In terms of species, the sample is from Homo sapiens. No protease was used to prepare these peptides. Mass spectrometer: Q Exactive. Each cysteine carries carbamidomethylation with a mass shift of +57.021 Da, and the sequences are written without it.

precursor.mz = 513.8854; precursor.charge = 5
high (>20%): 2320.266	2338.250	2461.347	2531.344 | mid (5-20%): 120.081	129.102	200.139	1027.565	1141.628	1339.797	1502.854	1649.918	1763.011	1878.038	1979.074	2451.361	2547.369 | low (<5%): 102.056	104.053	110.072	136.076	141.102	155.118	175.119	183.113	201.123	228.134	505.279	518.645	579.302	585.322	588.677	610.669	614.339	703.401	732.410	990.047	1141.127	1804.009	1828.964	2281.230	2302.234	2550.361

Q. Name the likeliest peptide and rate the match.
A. NLGSSKTDLFYERKKYGFKKR, secure, 99%

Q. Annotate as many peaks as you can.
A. 102.06 [imm(E)] | 120.08 [imm(F)] | 136.08 [imm(Y)] | 175.12 [y1] | 200.14 [a2] | 228.13 [b2] | 990.05 [y15^2] | 1141.13 [y18^2] | 1141.63 [y18^2 isotope] | 1339.80 [y10] | 1502.85 [y11] | 1649.92 [y12] | 1763.01 [y13] | 1878.04 [y14] | 1979.07 [y15] | 2281.23 [y18] | 2320.27 [y19-H2O] | 2338.25 [y19] | 2451.36 [y20]

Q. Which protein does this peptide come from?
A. PHD finger-like domain-containing protein 5A (PHF5A, Q7RTV0), residues 90 to 110.

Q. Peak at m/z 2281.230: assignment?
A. It is y18 at m/z 2281.230: the last 18 residues (SSKTDLFYERKKYGFKKR), charge 1+.

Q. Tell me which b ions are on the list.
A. b2.

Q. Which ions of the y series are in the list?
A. y1, y10, y11, y12, y13, y14, y15, y18, y19 and y20.